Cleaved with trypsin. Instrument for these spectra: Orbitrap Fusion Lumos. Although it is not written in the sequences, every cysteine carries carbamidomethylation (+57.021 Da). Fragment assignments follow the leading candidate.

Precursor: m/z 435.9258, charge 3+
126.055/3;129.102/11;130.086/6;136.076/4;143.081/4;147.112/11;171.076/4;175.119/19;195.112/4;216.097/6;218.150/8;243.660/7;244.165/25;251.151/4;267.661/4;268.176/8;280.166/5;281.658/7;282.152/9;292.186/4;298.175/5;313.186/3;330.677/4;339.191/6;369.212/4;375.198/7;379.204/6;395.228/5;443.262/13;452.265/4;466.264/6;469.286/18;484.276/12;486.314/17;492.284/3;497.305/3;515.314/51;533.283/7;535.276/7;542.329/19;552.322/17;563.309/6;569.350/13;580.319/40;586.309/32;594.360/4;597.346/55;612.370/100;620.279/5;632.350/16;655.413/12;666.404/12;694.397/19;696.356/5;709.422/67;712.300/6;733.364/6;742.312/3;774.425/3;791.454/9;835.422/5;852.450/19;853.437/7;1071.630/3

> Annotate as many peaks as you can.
{"y1": 147.112, "y2": 218.150, "y5": 515.314, "y6": 612.370, "y7": 709.422, "b4": 469.286, "b5": 597.346, "b6": 694.397, "b7": 791.454, "y1-H2O": 129.102, "y1-NH3": 130.086, "y5-H2O": 497.305, "y6-H2O": 594.360, "y6-NH3++": 298.175, "b2-NH3": 268.176, "b4-NH3": 452.265, "b5-NH3": 580.319, "b6-NH3++": 339.191, "b7-NH3": 774.425, "a5": 569.350, "a6": 666.404, "PP internal": 195.112, "SQ internal": 216.097, "PSLA internal": 369.212, "PPSL internal": 395.228, "PPSLA internal": 466.264, "PPPSL internal": 492.284}

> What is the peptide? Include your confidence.
1. KRPSQPPPSLAK: 0.99

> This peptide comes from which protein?
C2HC/C3H-type domain-containing protein (g.35379, A0A1B6F175, Cuerna arida), residues 276 to 287.